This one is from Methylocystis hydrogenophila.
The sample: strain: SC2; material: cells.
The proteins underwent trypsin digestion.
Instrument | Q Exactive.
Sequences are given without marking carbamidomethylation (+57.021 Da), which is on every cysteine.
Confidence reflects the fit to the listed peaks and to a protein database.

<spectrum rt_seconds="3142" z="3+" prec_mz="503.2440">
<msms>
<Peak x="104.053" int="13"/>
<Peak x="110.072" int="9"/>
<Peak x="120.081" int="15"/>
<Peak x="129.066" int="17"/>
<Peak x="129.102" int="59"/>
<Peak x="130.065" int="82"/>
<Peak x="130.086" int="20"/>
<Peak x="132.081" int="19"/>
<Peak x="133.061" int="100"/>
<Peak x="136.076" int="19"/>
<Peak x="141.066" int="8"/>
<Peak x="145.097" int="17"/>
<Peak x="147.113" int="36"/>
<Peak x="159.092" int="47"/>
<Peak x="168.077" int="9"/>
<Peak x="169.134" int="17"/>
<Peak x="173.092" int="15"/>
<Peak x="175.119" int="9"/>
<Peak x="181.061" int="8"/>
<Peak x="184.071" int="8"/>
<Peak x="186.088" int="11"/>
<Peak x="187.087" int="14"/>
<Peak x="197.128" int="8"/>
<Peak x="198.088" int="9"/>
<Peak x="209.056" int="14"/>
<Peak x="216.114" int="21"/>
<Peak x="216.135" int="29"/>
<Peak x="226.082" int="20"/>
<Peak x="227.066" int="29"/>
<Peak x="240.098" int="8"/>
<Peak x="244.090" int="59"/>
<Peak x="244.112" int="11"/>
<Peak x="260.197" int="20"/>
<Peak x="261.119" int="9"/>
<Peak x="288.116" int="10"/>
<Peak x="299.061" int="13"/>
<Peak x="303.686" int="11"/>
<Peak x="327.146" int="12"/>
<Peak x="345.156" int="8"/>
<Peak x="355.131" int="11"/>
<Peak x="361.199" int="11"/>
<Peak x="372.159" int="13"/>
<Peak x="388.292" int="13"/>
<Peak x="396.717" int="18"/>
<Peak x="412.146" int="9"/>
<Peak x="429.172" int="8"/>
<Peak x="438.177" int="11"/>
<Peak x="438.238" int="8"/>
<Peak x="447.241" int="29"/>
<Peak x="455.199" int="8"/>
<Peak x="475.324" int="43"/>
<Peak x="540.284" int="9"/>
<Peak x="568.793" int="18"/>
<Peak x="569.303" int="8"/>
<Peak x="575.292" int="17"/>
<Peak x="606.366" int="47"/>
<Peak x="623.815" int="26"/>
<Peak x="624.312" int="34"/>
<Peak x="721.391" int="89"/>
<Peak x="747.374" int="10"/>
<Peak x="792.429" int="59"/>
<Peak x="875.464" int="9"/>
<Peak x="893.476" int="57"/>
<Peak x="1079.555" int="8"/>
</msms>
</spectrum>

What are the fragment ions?
147.113,y1 +K
260.197,y2 +I
388.292,y3 +K
475.324,y4 +S
606.366,y5 +M
303.686,y5 2+
721.391,y6 +D
361.199,y6 2+
792.429,y7 +A
396.717,y7 2+
893.476,y8 +T
447.241,y8 2+
1079.555,y9 +W
540.284,y9 2+
568.793,y10 2+ +G
244.090,b2 +DQ
429.172,b4 +QG
129.102,y1-H2O
130.086,y1-NH3
875.464,y8-H2O
438.238,y8-H2O 2+
623.815,y11-H2O 2+
624.312,y11-NH3 2+
226.082,b2-H2O
227.066,b2-NH3
412.146,b4-NH3
145.097,internal-TA-CO
173.092,internal-TA
186.088,internal-QG
216.135,internal-SK
327.146,internal-GWT-H2O
345.156,internal-GWT
104.053,imm. M
159.092,imm. W

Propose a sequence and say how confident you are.
DQQGWTADMSKIK [99%]